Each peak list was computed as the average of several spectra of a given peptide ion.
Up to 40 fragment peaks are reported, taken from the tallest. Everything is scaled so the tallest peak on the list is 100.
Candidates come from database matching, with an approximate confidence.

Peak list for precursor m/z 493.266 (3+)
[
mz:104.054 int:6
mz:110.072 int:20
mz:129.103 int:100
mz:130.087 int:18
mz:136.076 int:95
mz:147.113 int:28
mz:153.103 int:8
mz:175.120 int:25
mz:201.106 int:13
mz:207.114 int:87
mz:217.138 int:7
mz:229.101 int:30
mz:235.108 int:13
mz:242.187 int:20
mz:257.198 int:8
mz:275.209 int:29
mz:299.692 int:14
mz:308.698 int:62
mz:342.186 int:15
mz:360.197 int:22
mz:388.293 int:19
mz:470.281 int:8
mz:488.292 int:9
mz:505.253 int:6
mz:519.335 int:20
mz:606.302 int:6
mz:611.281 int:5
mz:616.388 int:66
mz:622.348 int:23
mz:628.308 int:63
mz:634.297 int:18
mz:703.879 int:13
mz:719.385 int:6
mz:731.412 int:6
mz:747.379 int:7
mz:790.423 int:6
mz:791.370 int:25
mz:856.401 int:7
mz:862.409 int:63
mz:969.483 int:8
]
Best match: AYNRELDPMIKK
ID confidence: confident
Next best: n/a
Mods: none; Monoisotopic mass: 1476.7759 Da; Protein: Formate acetyltransferase 1 (pflB, P09373); Protein's organism: Escherichia coli
Assigned peaks: Imm-M at 104.054, y1-H2O at 129.103, y1-NH3 at 130.087, Imm-Y at 136.076, y1 at 147.113, internal PM-CO at 201.106, a2 at 207.114, internal PM at 229.101, b2 at 235.108, internal IK at 242.187, y2-H2O at 257.198, y2 at 275.209, y5^2 at 308.698, internal PMI at 342.186, y3 at 388.293, internal PMIK at 470.281, b4 at 505.253, y4 at 519.335, a5 at 606.302, y5 at 616.388, y10^2 at 622.348, b5 at 634.297, y11^2 at 703.879, a6 at 719.385, y6 at 731.412, b6 at 747.379, b7 at 862.409

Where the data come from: Taxon: Escherichia coli. Spectra were acquired by HCD fragmentation.